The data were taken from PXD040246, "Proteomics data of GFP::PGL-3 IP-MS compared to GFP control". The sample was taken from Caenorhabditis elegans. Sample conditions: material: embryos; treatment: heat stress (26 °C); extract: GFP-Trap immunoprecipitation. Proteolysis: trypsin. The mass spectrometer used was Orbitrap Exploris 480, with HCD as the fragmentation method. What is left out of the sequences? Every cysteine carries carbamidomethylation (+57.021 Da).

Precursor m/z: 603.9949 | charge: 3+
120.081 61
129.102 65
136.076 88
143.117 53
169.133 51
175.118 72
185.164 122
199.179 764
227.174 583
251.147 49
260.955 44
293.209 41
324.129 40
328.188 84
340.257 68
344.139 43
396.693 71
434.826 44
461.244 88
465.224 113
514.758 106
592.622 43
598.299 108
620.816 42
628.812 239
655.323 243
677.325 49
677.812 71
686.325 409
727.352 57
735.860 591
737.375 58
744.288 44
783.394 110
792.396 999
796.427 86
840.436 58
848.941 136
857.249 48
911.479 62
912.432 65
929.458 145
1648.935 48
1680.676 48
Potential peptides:
- ILIVDLDVHHGHGTQR [0.99]
Monoisotopic mass: 1808.9646 Da | Precursor error: -0.9 ppm | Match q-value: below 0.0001 | Precursor neutral mass: 1808.963 Da | Order not fixed by the main ion series: L6-D7, G13-Q15
Ion assignments:
175.118 → y1
199.179 → a2
227.174 → b2
340.257 → b3
396.693 → y7++
461.244 → y4
465.224 → y8++
514.758 → y9++
598.299 → y5
628.812 → y11++
655.323 → y6
677.325 → y12-H2O++
677.812 → y12-NH3++
686.325 → y12++
727.352 → y13-NH3++
735.860 → y13++
783.394 → y14-H2O++
840.436 → y15-NH3++
848.941 → y15++